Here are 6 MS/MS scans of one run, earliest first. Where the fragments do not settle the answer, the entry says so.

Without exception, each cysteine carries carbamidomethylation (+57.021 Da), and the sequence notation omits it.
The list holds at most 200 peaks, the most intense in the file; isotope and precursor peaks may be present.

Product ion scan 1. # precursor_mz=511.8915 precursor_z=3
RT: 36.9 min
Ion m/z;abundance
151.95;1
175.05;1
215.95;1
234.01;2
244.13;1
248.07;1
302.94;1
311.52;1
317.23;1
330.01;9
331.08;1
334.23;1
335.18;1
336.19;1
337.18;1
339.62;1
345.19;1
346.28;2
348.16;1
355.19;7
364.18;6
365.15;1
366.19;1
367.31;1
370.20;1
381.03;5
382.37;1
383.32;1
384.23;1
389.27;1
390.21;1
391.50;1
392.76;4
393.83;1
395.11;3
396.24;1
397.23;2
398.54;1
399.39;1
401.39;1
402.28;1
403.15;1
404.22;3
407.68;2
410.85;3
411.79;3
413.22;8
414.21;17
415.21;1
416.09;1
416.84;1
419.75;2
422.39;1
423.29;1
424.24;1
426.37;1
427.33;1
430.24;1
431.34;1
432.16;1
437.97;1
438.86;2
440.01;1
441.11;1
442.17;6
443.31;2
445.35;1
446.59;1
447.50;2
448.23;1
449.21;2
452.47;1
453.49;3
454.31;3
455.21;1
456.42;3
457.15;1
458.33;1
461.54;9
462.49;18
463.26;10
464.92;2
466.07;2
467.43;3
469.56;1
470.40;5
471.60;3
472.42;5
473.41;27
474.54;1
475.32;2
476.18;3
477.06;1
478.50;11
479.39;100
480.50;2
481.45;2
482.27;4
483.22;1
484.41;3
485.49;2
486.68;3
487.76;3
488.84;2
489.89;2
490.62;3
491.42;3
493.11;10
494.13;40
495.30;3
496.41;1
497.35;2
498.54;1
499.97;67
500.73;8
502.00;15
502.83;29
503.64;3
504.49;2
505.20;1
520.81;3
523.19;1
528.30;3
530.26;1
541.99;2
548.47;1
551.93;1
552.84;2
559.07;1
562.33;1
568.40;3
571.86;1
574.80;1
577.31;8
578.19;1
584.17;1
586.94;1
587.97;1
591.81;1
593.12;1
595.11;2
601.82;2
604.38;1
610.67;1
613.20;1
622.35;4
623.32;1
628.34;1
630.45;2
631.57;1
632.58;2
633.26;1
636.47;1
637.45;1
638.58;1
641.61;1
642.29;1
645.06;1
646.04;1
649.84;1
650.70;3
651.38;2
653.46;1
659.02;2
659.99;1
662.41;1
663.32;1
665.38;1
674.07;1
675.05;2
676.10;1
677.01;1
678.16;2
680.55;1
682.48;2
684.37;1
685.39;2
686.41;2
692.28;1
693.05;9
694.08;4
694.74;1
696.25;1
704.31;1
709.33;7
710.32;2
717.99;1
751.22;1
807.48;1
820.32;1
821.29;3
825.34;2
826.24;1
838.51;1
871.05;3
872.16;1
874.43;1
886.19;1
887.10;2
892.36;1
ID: SRS(+79.97)PSTESQLM(+15.99)SK
Certainty: 0.75
Other candidates: S(+79.97)RSPSTESQLM(+15.99)SK (prob. 0.15)
The fragments leave the site open.
Taxon: Mus musculus
Fragment matches (best match): 355.19: y6 2+; 381.03: y3; 413.22: b7 2+; 461.54: y8-H2O 2+ or y8-NH3 2+; 476.18: y4-H2O; 477.06: y4-H2O iso1; 479.39: p-H3PO4 3+; 494.13: y4; 495.30: y4 iso1; 528.30: b10-H3PO4 2+; 601.82: b11-H3PO4 2+; 622.35: y5; 623.32: y5 iso1; 650.70: b11 2+; 709.33: y6; 710.32: y6 iso1; 825.34: b7; 826.24: b7 iso1

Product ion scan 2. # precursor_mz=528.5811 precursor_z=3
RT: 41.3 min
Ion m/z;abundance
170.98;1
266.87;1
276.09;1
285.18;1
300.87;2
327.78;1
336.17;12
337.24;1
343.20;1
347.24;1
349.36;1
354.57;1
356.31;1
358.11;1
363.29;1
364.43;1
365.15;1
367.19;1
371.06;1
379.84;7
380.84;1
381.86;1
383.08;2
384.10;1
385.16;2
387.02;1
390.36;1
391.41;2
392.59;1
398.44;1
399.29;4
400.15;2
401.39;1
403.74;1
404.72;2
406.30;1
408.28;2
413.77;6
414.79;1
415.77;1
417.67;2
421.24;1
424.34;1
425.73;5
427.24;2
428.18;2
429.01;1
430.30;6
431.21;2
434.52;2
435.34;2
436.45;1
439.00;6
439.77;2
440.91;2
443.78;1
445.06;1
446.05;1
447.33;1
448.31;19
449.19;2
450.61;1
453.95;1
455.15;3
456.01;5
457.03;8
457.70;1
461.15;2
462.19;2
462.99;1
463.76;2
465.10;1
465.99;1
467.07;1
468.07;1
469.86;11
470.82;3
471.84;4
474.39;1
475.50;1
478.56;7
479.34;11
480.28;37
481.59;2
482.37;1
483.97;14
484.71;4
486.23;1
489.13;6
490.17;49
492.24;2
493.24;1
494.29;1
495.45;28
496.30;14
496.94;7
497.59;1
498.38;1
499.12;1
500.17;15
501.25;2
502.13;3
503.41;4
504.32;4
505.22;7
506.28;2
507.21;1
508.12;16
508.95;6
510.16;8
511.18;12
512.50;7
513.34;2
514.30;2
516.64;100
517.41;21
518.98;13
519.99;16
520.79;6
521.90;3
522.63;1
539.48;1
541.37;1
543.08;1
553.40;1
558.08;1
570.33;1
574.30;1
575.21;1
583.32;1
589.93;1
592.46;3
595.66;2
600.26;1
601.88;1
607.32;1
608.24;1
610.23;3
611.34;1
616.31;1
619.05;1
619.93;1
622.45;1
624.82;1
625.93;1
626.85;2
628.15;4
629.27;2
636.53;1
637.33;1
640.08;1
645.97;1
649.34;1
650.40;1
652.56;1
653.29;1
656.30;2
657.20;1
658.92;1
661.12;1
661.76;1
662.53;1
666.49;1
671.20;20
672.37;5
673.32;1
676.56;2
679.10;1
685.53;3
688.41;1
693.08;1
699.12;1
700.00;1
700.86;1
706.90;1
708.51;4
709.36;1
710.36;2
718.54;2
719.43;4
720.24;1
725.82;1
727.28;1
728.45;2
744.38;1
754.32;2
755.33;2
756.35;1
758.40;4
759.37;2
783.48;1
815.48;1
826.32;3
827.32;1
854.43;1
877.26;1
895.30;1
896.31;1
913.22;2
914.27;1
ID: KS(+79.97)STGSPTSPINAEK
Certainty: 0.35
Other candidates: KSS(+79.97)TGSPTSPINAEK (prob. 0.25); KSSTGS(+79.97)PTSPINAEK (prob. 0.25); KSST(+79.97)GSPTSPINAEK (prob. 0.15)
The fragments leave the site open.
Fragment matches (best match): 336.17: y6 2+; 379.84: y7 2+; 408.28: b9-H3PO4 2+; 413.77: b8 2+; 430.30: y8 2+; 448.31: b9-H2O 2+; 469.86: y9-H2O 2+; 483.97: b4; 628.15: b6; 629.27: b6 iso1; 671.20: y6; 672.37: y6 iso1; 758.40: y7; 759.37: y7 iso1; 826.32: b8; 827.32: b8 iso1; 913.22: b9; 914.27: b9 iso1

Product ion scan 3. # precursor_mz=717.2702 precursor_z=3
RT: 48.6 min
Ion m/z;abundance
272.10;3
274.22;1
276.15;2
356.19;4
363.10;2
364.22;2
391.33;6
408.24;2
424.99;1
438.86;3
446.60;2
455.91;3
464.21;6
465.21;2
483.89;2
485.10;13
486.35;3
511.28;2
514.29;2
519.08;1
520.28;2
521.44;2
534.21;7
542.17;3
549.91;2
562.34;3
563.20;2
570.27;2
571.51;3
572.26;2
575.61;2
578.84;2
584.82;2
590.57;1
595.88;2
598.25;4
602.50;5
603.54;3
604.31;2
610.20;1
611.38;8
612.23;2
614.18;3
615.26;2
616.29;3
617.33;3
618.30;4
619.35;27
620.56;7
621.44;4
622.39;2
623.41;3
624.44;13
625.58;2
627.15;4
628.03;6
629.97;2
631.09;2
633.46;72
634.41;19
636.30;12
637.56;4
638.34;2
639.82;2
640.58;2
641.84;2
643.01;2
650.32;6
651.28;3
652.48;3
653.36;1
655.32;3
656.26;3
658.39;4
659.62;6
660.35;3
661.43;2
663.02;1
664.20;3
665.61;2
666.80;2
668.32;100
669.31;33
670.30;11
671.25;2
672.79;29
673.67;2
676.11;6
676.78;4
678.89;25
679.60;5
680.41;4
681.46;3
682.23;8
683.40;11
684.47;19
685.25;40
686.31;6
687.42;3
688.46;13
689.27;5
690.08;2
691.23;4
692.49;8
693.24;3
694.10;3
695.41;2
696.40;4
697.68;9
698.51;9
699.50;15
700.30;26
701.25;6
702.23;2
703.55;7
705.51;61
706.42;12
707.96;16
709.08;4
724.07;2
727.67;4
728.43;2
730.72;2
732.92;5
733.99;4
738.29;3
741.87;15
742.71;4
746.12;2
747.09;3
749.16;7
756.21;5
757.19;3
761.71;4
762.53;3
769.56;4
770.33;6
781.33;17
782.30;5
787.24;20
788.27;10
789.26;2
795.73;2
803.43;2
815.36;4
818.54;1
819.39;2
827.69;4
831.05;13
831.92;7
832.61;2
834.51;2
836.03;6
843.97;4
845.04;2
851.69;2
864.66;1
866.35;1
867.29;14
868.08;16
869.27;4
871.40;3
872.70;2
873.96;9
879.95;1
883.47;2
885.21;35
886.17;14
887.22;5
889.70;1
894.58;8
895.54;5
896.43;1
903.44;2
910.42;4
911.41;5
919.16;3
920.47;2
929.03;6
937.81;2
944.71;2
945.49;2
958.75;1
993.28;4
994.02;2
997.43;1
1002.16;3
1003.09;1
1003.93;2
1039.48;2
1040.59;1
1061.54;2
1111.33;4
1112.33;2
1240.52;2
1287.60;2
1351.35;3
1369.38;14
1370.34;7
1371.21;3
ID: ES(+79.97)ESDQEPEEEIGM(+15.99)TSEK
Certainty: 0.55
Other candidates: ESES(+79.97)DQEPEEEIGM(+15.99)TSEK (prob. 0.45)
The fragments leave the site open.
Taxon: Mus musculus
Fragment matches (best match): 363.10: y3; 464.21: y4; 465.21: y4 iso1; 485.10: a4; 611.38: y5; 612.23: y5 iso1; 624.44: y11-H2O 2+; 628.03: b5; 633.46: y11 2+; 636.30: b11-H3PO4 2+; 668.32: y6; 669.31: y6 iso1; 697.68: y12 2+; 741.87: b12 2+; 756.21: b6; 757.19: b6 iso1; 781.33: y7; 782.30: y7 iso1; 787.24: b7-H3PO4; 788.27: b7-H3PO4 iso1; 867.29: b7-H2O; 868.08: b7-NH3; 869.27: b7-NH3 iso1; 885.21: b7; 886.17: b7 iso1; 910.42: y8; 1111.33: b9; 1112.33: b9 iso1; 1369.38: b11; 1370.34: b11 iso1

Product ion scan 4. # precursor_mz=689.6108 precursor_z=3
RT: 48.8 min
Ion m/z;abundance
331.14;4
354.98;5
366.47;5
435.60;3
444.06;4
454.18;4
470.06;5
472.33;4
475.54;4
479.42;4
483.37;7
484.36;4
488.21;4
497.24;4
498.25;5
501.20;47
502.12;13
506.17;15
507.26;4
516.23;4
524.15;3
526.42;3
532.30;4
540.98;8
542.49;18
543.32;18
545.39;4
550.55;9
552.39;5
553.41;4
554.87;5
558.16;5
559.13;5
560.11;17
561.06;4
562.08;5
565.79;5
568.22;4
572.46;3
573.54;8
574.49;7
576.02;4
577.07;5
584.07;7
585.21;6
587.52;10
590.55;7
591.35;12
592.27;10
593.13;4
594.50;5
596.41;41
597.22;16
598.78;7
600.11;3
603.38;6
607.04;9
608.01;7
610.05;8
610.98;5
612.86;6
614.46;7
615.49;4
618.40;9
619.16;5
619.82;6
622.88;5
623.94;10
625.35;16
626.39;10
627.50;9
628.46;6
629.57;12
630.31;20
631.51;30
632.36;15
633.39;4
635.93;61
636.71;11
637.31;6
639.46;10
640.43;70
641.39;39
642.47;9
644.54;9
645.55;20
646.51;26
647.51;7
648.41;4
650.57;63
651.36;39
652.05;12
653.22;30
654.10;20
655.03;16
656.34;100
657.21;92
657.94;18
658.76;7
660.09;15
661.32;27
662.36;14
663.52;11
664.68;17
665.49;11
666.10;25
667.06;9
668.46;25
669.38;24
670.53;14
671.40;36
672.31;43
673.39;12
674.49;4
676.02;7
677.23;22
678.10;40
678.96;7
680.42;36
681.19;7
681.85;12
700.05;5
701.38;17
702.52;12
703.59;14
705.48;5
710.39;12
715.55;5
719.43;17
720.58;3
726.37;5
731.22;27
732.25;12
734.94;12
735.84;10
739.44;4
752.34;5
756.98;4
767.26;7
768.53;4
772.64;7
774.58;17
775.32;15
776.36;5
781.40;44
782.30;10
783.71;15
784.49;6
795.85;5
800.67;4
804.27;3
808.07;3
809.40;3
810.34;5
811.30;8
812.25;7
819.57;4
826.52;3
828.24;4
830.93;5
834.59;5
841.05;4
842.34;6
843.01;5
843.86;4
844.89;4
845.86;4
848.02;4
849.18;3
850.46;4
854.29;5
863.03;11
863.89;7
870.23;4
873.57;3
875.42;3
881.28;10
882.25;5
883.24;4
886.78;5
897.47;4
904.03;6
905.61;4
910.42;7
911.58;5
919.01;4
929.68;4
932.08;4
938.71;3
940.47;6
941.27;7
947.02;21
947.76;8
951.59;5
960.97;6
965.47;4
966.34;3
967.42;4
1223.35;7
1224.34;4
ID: SSPAYCTS(+79.97)SSDITEPEQK
Certainty: 0.40
Other candidates: SSPAYCTSSS(+79.97)DITEPEQK (prob. 0.30); SSPAYCTSS(+79.97)SDITEPEQK (prob. 0.25)
The fragments leave the site open.
Taxon: Mus musculus
Fragment matches (best match): 501.20: y4; 502.12: y4 iso1; 506.17: b5; 507.26: b5 iso1; 630.31: y5; 650.57: y11 2+; 666.10: b6; 667.06: b6 iso1; 701.38: y12 2+; 719.43: b13 2+; 731.22: y6; 732.25: y6 iso1; 734.94: b14-H3PO4 2+; 767.26: b7; 781.40: y13 2+; 783.71: b14 2+ or b15-H3PO4 2+; 863.03: y14 2+; 947.02: y16 2+; 1223.35: b11; 1224.34: b11 iso1

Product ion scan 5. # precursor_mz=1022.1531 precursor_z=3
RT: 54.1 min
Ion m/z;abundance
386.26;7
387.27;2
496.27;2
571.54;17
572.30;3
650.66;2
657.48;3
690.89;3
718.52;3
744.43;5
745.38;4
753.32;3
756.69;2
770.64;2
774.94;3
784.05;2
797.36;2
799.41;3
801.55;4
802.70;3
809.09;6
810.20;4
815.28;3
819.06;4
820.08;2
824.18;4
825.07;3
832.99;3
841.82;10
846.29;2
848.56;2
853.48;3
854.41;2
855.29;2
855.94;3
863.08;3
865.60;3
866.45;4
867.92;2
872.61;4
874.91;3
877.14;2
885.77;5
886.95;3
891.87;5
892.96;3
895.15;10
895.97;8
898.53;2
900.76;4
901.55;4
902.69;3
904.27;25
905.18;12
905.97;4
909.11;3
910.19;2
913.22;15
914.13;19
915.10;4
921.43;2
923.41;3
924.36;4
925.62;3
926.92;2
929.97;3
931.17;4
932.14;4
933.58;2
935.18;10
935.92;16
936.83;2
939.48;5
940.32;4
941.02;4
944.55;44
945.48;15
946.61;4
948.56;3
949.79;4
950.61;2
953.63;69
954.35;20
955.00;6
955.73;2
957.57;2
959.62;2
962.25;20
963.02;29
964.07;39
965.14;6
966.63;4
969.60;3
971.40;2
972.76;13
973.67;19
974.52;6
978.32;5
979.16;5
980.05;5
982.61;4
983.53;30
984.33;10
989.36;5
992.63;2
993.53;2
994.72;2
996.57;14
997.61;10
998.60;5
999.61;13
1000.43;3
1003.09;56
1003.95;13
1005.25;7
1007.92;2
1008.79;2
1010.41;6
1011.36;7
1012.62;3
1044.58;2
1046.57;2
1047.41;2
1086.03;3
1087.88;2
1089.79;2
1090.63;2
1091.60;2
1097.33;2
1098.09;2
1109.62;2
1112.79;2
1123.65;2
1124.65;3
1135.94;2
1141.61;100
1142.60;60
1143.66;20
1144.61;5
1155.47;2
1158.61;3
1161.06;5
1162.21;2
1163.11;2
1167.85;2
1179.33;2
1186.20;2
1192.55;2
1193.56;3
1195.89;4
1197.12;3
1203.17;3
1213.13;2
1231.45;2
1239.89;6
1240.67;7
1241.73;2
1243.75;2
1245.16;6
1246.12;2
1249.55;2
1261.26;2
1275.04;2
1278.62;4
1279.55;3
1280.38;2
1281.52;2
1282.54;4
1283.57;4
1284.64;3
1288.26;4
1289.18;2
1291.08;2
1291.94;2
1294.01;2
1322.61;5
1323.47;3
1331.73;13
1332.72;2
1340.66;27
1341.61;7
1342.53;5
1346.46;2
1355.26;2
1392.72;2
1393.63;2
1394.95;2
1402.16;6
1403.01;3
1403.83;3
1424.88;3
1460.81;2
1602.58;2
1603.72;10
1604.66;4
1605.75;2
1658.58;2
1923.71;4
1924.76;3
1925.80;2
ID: S(+79.97)ATPATDGRATPATEESTVPATQSSALPAAK
Certainty: 0.35
Other candidates: SAT(+79.97)PATDGRATPATEESTVPATQSSALPAAK (prob. 0.30); SATPATDGRAT(+79.97)PATEESTVPATQSSALPAAK (prob. 0.15); SATPAT(+79.97)DGRATPATEESTVPATQSSALPAAK (prob. 0.10)
The fragments leave the site open.
Taxon: Mus musculus
Fragment matches (best match): 386.26: y4; 387.27: y4 iso1; 571.54: y12 2+; 657.48: y7; 744.43: y8; 872.61: y9; 904.27: b18-H2O 2+ or b18-NH3 2+; 913.22: b18 2+; 953.63: b19-H2O 2+; 962.25: b20-H3PO4 2+ or b19 2+; 973.67: y10; 974.52: y10 iso1; 1044.58: y11; 1141.61: y12; 1240.67: y13; 1241.73: y13 iso1

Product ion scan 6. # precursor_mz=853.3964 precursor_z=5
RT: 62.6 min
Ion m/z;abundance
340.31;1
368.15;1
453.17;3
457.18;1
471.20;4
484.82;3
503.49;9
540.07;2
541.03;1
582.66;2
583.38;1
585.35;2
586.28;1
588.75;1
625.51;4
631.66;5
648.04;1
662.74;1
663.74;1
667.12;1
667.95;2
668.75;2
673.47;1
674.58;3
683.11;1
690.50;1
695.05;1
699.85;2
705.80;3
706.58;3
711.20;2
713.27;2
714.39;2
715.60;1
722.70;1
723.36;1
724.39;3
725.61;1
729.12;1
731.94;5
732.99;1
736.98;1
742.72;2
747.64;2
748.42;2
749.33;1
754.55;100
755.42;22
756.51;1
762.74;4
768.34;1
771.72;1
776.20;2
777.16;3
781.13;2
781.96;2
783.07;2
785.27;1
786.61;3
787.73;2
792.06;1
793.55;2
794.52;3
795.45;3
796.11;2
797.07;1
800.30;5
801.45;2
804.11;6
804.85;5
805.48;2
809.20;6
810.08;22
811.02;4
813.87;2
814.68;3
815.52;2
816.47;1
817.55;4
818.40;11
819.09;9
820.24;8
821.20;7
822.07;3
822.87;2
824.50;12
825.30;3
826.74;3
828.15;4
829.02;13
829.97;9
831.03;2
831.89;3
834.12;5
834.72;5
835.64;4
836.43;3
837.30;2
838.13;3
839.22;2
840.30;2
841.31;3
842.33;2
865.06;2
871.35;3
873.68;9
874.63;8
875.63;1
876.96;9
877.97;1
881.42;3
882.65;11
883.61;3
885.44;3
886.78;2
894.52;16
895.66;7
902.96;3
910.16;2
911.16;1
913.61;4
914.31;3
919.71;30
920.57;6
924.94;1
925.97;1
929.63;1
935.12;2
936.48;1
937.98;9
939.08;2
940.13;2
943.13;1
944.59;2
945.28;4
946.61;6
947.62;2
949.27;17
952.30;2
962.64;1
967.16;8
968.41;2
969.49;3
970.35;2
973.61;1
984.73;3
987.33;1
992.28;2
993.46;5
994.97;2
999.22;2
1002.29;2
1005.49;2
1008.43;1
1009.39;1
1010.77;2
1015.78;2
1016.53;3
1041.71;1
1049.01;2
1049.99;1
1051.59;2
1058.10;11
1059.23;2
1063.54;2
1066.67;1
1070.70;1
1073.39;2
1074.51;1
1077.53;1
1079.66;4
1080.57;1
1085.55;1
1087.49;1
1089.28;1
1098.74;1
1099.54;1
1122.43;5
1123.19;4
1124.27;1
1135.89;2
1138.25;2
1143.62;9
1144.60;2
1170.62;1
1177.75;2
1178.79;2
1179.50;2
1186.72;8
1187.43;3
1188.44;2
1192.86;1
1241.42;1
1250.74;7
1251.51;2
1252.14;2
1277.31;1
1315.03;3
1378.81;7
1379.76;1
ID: LSAGAAPSEES(+79.97)PERPVEPTEEQQQQPPTEDPQFLHQAK
Certainty: 0.75
Other candidates: LSAGAAPS(+79.97)EESPERPVEPTEEQQQQPPTEDPQFLHQAK (prob. 0.10)
The fragments leave the site open.
Taxon: Mus musculus
Fragment matches (best match): 471.20: b6; 754.55: y13 2+; 818.40: y14 2+; 882.65: y15 2+; 1058.10: b20 2+; 1186.72: b22 2+

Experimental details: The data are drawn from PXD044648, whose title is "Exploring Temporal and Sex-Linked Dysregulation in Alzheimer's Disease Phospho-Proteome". organism=Mus musculus. Recorded for this sample: material: hippocampus; time: 9 months of age; extract: TiO2-enriched phosphopeptides. The protein sample was treated with trypsin for digestion. Fragmentation by CID; spectra measured on LTQ Orbitrap Elite. Fragment m/z values are accurate only to about 0.5.